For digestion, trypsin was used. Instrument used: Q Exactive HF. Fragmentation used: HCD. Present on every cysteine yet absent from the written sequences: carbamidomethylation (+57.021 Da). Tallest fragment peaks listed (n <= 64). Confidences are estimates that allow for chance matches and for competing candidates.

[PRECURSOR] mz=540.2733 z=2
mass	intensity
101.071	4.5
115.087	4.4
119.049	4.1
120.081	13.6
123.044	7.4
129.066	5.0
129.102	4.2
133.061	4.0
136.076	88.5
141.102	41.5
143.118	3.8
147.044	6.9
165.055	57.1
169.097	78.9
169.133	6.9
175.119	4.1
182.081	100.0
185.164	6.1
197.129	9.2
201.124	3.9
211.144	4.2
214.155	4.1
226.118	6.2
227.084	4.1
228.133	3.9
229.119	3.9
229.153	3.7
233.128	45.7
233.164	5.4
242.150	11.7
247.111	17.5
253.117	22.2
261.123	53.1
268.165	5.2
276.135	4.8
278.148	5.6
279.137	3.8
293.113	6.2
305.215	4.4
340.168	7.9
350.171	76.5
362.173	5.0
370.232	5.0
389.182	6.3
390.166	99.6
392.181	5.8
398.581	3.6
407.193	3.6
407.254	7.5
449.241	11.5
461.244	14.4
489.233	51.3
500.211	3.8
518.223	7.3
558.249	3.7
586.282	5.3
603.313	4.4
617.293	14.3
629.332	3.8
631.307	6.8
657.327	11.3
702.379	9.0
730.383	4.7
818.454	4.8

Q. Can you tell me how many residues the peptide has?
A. Its length is 10 residues.

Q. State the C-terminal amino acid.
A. Tyrosine, i.e. Y.

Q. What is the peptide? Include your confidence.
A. AGIPYEVPAY
ID confidence: 99%
Not ruled out: nothing close

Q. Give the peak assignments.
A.
mz,ion
182.081,y1
253.117,y2
350.171,y3
449.241,y4
129.066,b2
242.150,b3
631.307,b6
730.383,b7
101.071,a2
214.155,a3
603.313,a6
702.379,a7
268.165,internal GIP
390.166,internal PYE
392.181,internal YEV
489.233,internal PYEV
657.327,internal PYEVPA
136.076,immonium Y

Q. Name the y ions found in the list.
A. y1, y2, y3 and y4.

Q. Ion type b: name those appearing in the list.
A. b2, b3, b6 and b7.

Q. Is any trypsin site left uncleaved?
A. No missed sites.

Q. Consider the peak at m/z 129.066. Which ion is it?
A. Identity of m/z 129.066: b2 - the first 2 residues (AG), charge 1+.